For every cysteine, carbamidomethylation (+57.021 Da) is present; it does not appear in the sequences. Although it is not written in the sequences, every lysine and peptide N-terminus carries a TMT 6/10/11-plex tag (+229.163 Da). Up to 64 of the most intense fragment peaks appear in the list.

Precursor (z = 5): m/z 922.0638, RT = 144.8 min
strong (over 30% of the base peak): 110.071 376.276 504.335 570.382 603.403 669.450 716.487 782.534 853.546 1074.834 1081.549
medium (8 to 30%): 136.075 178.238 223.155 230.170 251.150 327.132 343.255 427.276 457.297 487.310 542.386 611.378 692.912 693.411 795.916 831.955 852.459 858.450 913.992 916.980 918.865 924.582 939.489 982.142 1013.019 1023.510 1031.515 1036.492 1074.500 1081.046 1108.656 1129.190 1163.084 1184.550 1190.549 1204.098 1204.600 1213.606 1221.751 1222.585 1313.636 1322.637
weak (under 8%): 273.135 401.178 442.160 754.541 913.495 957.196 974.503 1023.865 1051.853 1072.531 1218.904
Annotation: 110.071 -> immonium H, 136.075 -> immonium Y, 223.155 -> int(HL-CO), 230.170 -> tag ion, 251.150 -> int(HL), 327.132 -> int(YY), 343.255 -> b1, 376.276 -> y1, 427.276 -> y5++, 442.160 -> int(YYD), 457.297 -> b3, 487.310 -> y2-NH3, 504.335 -> y2, 542.386 -> a4, 570.382 -> b4, 603.403 -> y3, 611.378 -> y9++, 669.450 -> b5, 692.912 -> y10++, 693.411 -> y10++ 13C, 716.487 -> y4, 754.541 -> a6, 782.534 -> b6, 795.916 -> b13++, 831.955 -> y12++, 852.459 -> b14++, 853.546 -> y5, 913.495 -> y13++, 913.992 -> y13++ 13C, 916.980 -> b15++, 924.582 -> y6, 1031.515 -> b17++, 1072.531 -> b18-NH3++, 1074.500 -> b26+++, 1074.834 -> b26+++ 13C, 1081.046 -> b18++, 1081.549 -> b18++ 13C, 1108.656 -> b9, 1204.098 -> b20-H2O++, 1204.600 -> b20-NH3++, 1221.751 -> y9, 1313.636 -> b22-NH3++
Putative IDs:
- LGGIVLPNDGQCHLENDVYTMSHYYDYPSIAHLVQK with an M+1 precursor (0.70)
- LGGIVLPNDGQCHLEN(+0.98)DVYTMSHYYDYPSIAHLVQK (0.10)
Measured neutral mass: 4605.283 Da (M+1 peak)

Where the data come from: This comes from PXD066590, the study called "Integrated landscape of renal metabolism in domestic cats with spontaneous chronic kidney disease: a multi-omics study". The sample was prepared from Felis catus. Recorded for this sample: material: kidney medulla. Enzymatic digestion was performed using trypsin. Acquisition was done on Orbitrap Fusion Lumos.